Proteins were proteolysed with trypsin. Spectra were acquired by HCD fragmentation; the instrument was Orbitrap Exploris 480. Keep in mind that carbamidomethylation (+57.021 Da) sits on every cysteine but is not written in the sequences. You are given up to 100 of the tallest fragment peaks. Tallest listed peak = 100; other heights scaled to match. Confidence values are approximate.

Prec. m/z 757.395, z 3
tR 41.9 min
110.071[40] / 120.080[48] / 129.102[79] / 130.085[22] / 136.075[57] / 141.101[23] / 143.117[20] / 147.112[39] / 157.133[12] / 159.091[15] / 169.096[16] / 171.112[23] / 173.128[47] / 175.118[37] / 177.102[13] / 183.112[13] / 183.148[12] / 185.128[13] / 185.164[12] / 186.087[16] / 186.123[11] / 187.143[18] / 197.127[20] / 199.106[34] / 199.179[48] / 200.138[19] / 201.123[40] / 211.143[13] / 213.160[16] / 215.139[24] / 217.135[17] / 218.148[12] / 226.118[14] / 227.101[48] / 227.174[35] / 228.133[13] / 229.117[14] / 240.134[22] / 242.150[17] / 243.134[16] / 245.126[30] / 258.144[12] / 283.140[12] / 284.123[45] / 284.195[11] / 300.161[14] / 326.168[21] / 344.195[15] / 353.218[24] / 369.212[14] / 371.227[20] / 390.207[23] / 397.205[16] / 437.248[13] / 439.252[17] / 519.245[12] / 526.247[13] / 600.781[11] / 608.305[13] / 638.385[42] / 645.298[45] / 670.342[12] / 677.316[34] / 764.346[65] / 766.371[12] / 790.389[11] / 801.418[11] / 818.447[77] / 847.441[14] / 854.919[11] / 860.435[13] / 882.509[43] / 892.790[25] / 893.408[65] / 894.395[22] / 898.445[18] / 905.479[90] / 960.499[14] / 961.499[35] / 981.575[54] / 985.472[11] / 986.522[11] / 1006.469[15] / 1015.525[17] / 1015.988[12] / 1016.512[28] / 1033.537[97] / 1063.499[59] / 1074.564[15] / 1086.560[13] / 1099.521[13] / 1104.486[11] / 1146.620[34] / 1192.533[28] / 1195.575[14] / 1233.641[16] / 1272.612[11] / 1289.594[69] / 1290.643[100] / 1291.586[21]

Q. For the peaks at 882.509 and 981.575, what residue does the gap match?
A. The step is 99.066; valine (V) has residue mass 99.068 and matches it.

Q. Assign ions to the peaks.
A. 1289.594 y(13)+; 893.408 y(9)+; 764.346 y(8)+; 1063.499 y(11)+; 981.575 b(9)+; 120.080 imm F; 645.298 y(13)++; 284.123 int(PEG); 882.509 b(8)+; 638.385 b(6)+; 175.118 y(1)+; 677.316 y(7)+; 245.126 y(2)-NH3+; 1192.533 y(12)+; 390.207 y(4)+; 326.168 int(PEV); 200.138 b(2)+; 439.252 int(PEVL); 397.205 int(APEV); 344.195 int(PFV); 1006.469 y(10)+; 960.499 b(19)-H2O++; 183.112 b(2)-NH3+; 526.247 int(PEGLE); 519.245 y(5)+

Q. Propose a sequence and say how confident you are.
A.
1) KAPEVLPFVPEGLESGTEGASR, secure

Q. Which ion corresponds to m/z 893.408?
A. The identity of the m/z 893.408 peak is y(9)+: the last 9 residues (ESGTEGASR), charge 1+.

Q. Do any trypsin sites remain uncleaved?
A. The chain stayed uncut after K1, which makes 1.

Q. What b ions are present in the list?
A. b2, b6, b8 and b9.

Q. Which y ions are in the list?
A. y1, y4, y5, y7, y8, y9, y10, y11, y12 and y13.